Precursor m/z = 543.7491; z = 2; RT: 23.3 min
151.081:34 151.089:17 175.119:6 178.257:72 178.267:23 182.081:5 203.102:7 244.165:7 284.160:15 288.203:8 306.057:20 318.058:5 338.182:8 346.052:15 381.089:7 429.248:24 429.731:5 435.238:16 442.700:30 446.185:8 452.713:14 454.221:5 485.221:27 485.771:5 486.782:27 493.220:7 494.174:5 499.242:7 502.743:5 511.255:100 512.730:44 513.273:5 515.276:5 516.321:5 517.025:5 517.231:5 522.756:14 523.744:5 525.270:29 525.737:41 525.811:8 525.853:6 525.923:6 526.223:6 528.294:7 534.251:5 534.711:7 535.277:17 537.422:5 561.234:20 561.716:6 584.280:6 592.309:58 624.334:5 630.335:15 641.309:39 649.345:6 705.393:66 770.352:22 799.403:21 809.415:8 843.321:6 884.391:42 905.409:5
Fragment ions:
  175.119 y1 +R
  338.182 y2 +Y
  485.221 y3 +M(ox)
  584.280 y4 +V
  641.309 y5 +G
  770.352 y6 +E
  884.391 y7 +N
  442.700 y7++
  493.220 y8++ +T
  203.102 b2 +TT
  446.185 b4 +NE
First choice: TTNEGVM(ox)YR
Est. probability: 99%
Not ruled out: none close
Chemical formula: C44H71N13O17S; Mass error: +2.3 ppm; Intensity explained: 19%; Bond coverage: 8 of 8; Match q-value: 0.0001; Protein: Fibronectin (FN1, P02751); Residues: 471-479; Species: Homo sapiens

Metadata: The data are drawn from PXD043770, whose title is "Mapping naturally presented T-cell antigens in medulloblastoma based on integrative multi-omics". The biological material was derived from Homo sapiens. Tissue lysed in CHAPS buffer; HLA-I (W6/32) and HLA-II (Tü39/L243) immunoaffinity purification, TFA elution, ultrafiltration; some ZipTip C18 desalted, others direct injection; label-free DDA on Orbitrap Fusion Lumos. Sample conditions: material: brain tumor tissue; clinical group: medulloblastoma; extract: HLA class I immunoprecipitation (W6/32). The spectra come from peptides that were not subjected to protease digestion. Fragment spectra were generated by CID and measured on Orbitrap Fusion Lumos.